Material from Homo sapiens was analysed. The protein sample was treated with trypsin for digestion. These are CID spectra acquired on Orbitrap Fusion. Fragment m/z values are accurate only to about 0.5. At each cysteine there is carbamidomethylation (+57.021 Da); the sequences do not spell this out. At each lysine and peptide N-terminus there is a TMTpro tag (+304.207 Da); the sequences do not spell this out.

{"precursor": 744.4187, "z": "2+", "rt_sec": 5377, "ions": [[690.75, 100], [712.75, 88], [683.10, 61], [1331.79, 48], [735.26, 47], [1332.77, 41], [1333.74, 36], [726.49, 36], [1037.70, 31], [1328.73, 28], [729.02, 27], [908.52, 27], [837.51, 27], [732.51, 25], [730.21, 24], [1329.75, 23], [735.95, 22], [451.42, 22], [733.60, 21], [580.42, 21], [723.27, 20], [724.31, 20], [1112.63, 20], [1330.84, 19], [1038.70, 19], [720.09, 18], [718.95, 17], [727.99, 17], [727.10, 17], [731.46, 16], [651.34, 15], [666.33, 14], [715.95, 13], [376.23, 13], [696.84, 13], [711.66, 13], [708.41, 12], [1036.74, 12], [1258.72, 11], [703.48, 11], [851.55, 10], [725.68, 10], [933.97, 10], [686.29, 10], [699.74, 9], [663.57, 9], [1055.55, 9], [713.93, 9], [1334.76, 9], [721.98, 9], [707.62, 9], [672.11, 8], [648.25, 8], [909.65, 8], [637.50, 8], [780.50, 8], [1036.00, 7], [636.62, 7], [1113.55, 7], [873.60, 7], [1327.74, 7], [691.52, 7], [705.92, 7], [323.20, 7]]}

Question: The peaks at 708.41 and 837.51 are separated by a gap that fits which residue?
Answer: Observed 129.10, residue mass 129.04, matched to glutamate (E).

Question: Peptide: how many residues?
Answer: A total of 9 residues.

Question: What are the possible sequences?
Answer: AGFGAEAEK - 99%

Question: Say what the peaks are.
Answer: 451.42: y1+, 651.34: y3+, 780.50: y4+, 851.55: y5+, 1055.55: y7+, 1112.63: y8+, 376.23: b1+, 637.50: b4+, 708.41: b5+, 837.51: b6+, 1037.70: b8+, 580.42: y2+ or b3+, 908.52: y6+ or b7+, 735.26: p-H2O++, 1038.70: b8+ isotope, 1113.55: y8+ isotope

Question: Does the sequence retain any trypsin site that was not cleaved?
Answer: Missed sites: 0.

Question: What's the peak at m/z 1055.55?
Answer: Peak m/z 1055.55 -> y7+: the last 7 residues (FGAEAEK), charge 1+.

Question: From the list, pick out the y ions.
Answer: y1, y3, y4, y5, y7 and y8.